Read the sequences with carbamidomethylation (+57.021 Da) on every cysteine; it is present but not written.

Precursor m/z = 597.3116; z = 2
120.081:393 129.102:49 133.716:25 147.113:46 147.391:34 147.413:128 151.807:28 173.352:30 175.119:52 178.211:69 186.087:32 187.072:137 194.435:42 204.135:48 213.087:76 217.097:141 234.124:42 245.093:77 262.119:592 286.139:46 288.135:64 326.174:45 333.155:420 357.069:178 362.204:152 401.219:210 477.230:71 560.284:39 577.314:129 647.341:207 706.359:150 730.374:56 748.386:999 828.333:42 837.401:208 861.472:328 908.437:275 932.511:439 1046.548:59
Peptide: FNAITGLN(deam)GTGK - confident, 99%
PTMs: deamidation on N8; Calculated monoisotopic mass: 1192.6088 Da; Precursor error: -0.1 ppm; Share of listed intensity explained: 66%; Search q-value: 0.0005; Neutral mass: 1192.609 Da
Peaks accounted for:
- imm(F), 120.081
- y(1)-18, 129.102
- y(1), 147.113
- NA internal, 186.087
- y(2), 204.135
- a(2), 234.124
- b(2)-17, 245.093
- b(2), 262.119
- GLN(deam) internal, 286.139
- b(3), 333.155
- y(4), 362.204
- y(5), 477.230
- y(7), 647.341
- y(8)-18, 730.374
- y(8), 748.386
- y(9), 861.472
- y(10), 932.511
- y(11), 1046.548

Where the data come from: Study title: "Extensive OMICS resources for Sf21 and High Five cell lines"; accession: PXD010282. Species listed for the study: Spodoptera frugiperda and Trichoplusia ni. Conditions of this sample: strain: High Five; material: cells; extract: tryptic peptides, high pH reversed-phase prefractionated; method: MaxQuant Andromeda peak list, HCD FTMS. Digestion was done with trypsin. Multiply charged fragments may be listed at their singly charged m/z, since the data were charge-deconvoluted.